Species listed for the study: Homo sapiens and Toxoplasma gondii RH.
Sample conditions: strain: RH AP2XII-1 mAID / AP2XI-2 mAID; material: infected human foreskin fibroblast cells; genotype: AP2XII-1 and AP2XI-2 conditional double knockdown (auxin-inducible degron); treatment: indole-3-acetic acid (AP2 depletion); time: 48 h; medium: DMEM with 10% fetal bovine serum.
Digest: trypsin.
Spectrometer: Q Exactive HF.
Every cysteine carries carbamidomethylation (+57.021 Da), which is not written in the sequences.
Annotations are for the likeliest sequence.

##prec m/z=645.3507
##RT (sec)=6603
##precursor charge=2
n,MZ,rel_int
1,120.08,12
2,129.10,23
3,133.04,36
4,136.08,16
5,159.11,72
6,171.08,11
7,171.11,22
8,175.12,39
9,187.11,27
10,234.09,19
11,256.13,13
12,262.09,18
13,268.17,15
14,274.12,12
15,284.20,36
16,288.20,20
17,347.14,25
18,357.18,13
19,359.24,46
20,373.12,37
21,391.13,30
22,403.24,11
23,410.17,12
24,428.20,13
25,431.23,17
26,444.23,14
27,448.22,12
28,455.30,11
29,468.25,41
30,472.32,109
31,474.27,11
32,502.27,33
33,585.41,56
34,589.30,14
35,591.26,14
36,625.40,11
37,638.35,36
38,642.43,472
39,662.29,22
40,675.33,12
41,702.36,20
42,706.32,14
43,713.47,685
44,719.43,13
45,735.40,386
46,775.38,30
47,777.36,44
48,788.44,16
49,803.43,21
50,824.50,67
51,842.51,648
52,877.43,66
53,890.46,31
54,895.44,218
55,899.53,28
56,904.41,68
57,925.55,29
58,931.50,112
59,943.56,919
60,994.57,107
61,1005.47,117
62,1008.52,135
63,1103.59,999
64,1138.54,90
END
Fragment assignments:
175.12	y_1
288.20	y_2
359.24	y_3
472.32	y_4
585.41	y_5
642.43	y_6
713.47	y_7
842.51	y_8
943.56	y_9
1103.59	y_10
187.11	b_2
347.14	b_3
455.30	y_4-NH3
625.40	y_6-NH3
824.50	y_8-H2O
925.55	y_9-H2O
159.11	a_2
171.11	internal GI
234.09	internal CT-CO
262.09	internal CT
284.20	internal GIL
373.12	internal CTE-H2O
391.13	internal CTE
133.04	Imm-C(cam)
Interpretation: SVCTEAGILAIR (confidence 99%)
Mods: only the fixed ones
Elemental formula: C54H96N16O18S
Calculated mass: 1288.6809 Da
Matched intensity: 70%
From protein: 26S proteasome regulatory subunit 7, putative (BN1205_028150, B6KRJ2)
Taxon: Toxoplasma gondii
Neutral mass: 1288.687 Da